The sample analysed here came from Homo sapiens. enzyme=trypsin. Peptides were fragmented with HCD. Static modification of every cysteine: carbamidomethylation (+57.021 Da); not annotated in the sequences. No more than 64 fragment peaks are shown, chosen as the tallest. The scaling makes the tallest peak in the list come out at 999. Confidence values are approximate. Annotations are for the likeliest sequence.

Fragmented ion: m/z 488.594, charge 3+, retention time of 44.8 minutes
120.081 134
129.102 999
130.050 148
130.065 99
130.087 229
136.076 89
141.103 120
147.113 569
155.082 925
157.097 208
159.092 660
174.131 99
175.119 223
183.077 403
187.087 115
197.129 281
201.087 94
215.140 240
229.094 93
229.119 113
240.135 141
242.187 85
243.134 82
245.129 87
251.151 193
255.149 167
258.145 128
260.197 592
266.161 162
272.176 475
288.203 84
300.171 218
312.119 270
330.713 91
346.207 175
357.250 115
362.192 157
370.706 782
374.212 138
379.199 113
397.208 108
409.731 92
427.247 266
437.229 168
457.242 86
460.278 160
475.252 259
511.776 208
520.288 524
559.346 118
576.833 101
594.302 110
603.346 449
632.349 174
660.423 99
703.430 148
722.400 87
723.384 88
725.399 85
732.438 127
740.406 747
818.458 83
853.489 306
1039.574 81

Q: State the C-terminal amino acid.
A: Lysine, K.

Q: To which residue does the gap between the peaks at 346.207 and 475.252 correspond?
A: The gap is 129.045, which matches glutamate (E), residue mass 129.043.

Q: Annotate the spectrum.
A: 147.113 y1; 346.207 y3; 475.252 y4; 603.346 y5; 740.406 y6; 370.706 y6++; 853.489 y7; 427.247 y7++; 1039.574 y8; 520.288 y8++; 576.833 y9++; 183.077 b2; 312.119 b3; 129.102 y1-H2O; 130.087 y1-NH3; 258.145 y2-NH3; 457.242 y4-H2O; 722.400 y6-H2O; 723.384 y6-NH3; 362.192 y6-NH3++; 511.776 y8-NH3++; 632.349 y10-H2O++; 155.082 a2; 201.087 AE internal; 215.140 EI-CO internal; 243.134 EI internal; 251.151 LH internal; 266.161 HK internal; 272.176 IW-CO internal; 300.171 IW internal; 437.229 WLH internal; 159.092 W immonium

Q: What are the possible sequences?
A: (pyro)-QAEIWLHKEAQK
Probability correct: 99%